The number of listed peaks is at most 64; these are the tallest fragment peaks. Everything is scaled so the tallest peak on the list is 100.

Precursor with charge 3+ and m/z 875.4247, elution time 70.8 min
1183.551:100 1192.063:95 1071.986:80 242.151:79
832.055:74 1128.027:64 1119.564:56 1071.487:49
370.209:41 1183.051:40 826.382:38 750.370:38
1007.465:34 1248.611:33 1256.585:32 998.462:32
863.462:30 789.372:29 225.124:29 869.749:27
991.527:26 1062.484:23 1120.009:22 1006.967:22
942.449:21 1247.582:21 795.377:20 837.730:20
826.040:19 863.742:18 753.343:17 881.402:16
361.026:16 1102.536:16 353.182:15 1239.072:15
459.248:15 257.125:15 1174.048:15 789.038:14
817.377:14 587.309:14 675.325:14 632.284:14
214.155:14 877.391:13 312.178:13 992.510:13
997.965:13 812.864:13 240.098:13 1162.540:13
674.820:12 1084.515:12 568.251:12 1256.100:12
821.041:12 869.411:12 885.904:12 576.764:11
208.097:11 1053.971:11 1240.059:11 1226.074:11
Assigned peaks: 1183.551 -> y18-NH3^2+, 1192.063 -> y18^2+, 1071.986 -> y16^2+ iso1, 242.151 -> b2, 1128.027 -> y17^2+, 1119.564 -> y8, 1071.487 -> y16^2+, 370.209 -> b3, 1183.051 -> y18-H2O^2+, 750.370 -> y5, 1007.465 -> y15^2+ iso1, 1248.611 -> y9, 998.462 -> y15-NH3^2+, 863.462 -> y6, 225.124 -> b2-NH3, 869.749 -> precursor-NH3^3+, 991.527 -> y7, 1062.484 -> y16-H2O^2+, 1006.967 -> y15^2+, 942.449 -> y14^2+, 1247.582 -> y19-NH3^2+, 837.730 -> y19^3+, 1102.536 -> y8-NH3, 353.182 -> b3-NH3, 459.248 -> y3, 257.125 -> int QQ, 587.309 -> y4, 214.155 -> a2, 877.391 -> y13-NH3^2+, 312.178 -> y2, 997.965 -> y15-H2O^2+, 1256.100 -> y19^2+, 869.411 -> precursor-H2O^3+, 885.904 -> y13^2+
Candidate: IQQIEELENQLEQQLYQFHR with a calcium ion in place of two protons (+37.947 Da) (unlocalised) (0.90)
Species: Dictyostelium discoideum; Precursor neutral mass: 2623.252 Da

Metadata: The material is from Dictyostelium discoideum. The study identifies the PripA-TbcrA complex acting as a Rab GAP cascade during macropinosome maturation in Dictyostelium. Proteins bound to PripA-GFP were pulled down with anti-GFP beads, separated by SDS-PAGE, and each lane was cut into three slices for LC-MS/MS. Proteolytic enzyme: trypsin. Instrument = Q Exactive; fragmentation = HCD.